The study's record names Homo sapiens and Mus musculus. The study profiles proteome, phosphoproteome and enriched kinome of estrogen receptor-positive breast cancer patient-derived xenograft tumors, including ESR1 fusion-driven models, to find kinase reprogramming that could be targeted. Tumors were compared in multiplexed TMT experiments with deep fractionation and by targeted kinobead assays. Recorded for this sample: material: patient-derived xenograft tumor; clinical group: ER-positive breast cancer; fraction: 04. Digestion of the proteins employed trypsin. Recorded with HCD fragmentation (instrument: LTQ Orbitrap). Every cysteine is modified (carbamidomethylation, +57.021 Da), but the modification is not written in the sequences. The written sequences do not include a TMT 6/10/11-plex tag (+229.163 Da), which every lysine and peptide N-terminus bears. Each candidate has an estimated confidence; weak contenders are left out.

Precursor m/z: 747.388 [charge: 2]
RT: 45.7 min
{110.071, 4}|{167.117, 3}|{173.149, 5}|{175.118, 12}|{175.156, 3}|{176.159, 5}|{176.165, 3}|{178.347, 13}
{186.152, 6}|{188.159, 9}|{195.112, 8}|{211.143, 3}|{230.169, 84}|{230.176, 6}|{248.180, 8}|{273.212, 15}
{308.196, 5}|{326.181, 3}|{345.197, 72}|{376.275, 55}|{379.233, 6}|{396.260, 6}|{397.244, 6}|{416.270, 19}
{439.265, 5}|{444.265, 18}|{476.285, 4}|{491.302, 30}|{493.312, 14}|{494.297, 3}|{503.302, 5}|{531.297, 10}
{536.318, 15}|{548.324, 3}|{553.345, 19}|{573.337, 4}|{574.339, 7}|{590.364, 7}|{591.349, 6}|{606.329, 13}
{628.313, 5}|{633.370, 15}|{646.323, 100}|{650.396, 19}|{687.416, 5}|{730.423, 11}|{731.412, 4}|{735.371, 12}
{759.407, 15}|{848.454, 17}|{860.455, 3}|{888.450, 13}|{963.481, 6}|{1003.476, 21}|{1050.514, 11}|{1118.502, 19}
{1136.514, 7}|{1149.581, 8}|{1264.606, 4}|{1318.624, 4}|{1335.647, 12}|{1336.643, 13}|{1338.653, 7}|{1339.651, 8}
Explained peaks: y1+ +K = 376.275, y2+ +D = 491.302, y3+ +D = 606.329, y4+ +E = 735.371, y5+ +I = 848.454, y6+ +D = 963.481, y7+ +S = 1050.514, y8+ +V = 1149.581, b1+ +D = 345.197, b2+ +V = 444.265, b3+ +S = 531.297, b4+ +D = 646.323, b5+ +I = 759.407, b6+ +E = 888.450, b7+ +D = 1003.476, b8+ +D = 1118.502, b4-H2O+ = 628.313, a2+ = 416.270, a3+ = 503.302, a5+ = 731.412, a6+ = 860.455, intact tag = 230.169
Best match: DVSDIEDDK
Match confidence: confident, 99%
Chemical formula: C57[13C]8H106N12[15N]2O25
Theoretical neutral mass: 1492.7663 Da
Matched intensity: 63%
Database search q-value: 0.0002
Protein match: Hexokinase-2 (Hk2, O08528)
Order not fixed by the main ion series: none